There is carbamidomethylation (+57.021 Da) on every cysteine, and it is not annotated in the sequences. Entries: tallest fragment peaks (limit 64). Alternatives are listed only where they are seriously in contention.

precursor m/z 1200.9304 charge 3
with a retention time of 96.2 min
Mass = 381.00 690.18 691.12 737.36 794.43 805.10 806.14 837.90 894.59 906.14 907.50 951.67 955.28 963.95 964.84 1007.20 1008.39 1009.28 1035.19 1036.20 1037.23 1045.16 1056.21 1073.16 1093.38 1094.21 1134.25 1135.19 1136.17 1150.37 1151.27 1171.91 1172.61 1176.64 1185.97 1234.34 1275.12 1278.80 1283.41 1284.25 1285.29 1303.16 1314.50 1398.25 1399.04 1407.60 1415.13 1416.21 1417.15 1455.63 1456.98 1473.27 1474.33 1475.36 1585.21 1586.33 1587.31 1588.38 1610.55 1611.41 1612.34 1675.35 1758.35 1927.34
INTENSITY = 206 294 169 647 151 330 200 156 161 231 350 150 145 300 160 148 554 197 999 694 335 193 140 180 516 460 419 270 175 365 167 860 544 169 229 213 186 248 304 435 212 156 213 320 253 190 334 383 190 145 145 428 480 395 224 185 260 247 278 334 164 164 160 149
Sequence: SYNFNYGQAGEALGLDLLSNPELVETDPVISFK - 0.99
Modifications: none
Calculated monoisotopic mass: 3599.7672 Da
Backbone bonds with an ion: 16 of 32
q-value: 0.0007
Observed mass: 3599.769 Da
Annotation: y3 = 381.00; y6 = 690.18; y6 iso1 = 691.12; y13++ = 737.36; y14++ = 794.43; y7 = 805.10; y7 iso1 = 806.14; y15++ = 837.90; y16++ = 894.59; y8 = 906.14; b17++ = 907.50; b18++ = 963.95; b19++ = 1007.20; y18++ = 1008.39; y9 = 1035.19; y9 iso1 = 1036.20; b9 = 1045.16; y20++ = 1093.38; y10 = 1134.25; y10 iso1 = 1135.19; y21++ = 1150.37; y22++ = 1185.97; b23++ = 1234.34; y24++ = 1278.80; b24++ = 1283.41; b12-H2O = 1284.25; b12-H2O iso1 = 1285.29; y25++ = 1314.50; b26++ or b13-NH3 = 1398.25; b13 = 1415.13; b30++ = 1610.55

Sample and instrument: Digestion: trypsin. Peptide fragmentation: CID. Fragment tolerance: 0.5 m/z.